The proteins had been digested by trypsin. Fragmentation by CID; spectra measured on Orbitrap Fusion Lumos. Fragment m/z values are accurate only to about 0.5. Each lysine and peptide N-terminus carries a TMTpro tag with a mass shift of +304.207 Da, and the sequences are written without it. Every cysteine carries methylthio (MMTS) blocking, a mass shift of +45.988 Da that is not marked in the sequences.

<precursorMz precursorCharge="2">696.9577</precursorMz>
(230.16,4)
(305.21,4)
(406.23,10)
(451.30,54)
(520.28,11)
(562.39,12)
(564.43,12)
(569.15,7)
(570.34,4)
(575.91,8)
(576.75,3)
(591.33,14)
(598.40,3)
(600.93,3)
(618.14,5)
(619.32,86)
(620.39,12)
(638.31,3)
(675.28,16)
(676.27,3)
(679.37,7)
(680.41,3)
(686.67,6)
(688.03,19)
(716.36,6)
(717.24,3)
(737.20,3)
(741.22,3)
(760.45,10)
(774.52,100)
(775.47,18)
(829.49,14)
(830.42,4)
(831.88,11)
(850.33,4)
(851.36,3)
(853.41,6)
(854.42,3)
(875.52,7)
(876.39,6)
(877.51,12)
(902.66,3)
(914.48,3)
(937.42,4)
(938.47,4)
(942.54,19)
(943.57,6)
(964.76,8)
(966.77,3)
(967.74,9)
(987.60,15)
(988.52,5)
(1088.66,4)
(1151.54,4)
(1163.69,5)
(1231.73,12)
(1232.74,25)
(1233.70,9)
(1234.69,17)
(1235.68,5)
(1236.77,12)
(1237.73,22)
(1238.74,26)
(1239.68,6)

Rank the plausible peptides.
TGGVPLIK
Match confidence: 0.90
Lower-ranked matches: TGGVPILK, 0.05
I/L variants: identical fragment masses.

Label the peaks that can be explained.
{"b1": 406.23, "y1": 451.30, "b3": 520.28, "y2": 564.43, "a4": 591.33, "b4": 619.32, "b4 13C": 620.39, "p-18^2": 688.03, "b5": 716.36, "b5 13C": 717.24, "y4": 774.52, "y4 13C": 775.47, "b6": 829.49, "b6 13C": 830.42, "b7": 942.54, "b7 13C": 943.57, "y7": 987.60, "y7 13C": 988.52}

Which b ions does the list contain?
b1, b3, b4, b5, b6 and b7.